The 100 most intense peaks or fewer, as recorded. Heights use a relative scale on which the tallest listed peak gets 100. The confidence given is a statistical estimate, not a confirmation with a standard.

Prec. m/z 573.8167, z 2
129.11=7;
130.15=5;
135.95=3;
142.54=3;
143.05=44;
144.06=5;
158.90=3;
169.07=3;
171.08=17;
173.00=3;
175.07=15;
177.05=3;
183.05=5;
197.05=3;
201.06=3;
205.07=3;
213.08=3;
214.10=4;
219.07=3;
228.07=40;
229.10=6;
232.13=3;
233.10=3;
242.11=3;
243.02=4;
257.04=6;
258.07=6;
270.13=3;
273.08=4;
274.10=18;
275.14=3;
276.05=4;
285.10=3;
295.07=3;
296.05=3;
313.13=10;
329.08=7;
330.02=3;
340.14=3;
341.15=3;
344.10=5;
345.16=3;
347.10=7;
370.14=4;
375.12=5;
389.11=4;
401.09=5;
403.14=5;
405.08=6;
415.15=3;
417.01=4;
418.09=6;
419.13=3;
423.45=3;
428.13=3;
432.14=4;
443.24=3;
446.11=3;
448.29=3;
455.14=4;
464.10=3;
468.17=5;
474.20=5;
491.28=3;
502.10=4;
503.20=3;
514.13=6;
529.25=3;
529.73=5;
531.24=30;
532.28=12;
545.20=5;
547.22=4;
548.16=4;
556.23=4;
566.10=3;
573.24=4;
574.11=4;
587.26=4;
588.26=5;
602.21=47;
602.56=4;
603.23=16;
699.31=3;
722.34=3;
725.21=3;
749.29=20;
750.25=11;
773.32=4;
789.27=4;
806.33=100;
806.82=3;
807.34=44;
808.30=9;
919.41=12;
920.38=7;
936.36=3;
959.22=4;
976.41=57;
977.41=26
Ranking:
* AVGLGFAGAEVR (prob. 99%)
Mods: none; Formula: C51H83N15O15; Theoretical neutral mass: 1145.6193 Da; Precursor error: -0.4 ppm; Intensity explained: 59%; Bonds covered: 10 of 11; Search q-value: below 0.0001; Source protein: Tetratricopeptide TPR_2 (Tery_3239, Q10ZH0); Protein positions: 242-253; Stretches of unproven order: A1-V2
Marked peaks: [(143.05, "a2"), (171.08, "b2"), (175.07, "y1"), (228.07, "b3"), (257.04, "y2-NH3"), (274.10, "y2"), (313.13, "a4"), (341.15, "b4"), (370.14, "a5"), (403.14, "y3"), (474.20, "y4"), (531.24, "y5"), (532.28, "y5 isotope"), (545.20, "b6"), (602.21, "y6"), (749.29, "y7"), (750.25, "y7 isotope"), (789.27, "y8-NH3"), (806.33, "y8"), (919.41, "y9"), (920.38, "y9 isotope"), (976.41, "y10"), (977.41, "y10 isotope")]

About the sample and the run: Sample source (organism): Trichodesmium erythraeum IMS101. Conditions of this sample: strain: IMS101. Proteolysis was carried out with trypsin. Note that the instrument was Orbitrap Fusion. Fragment m/z values are accurate only to about 0.5.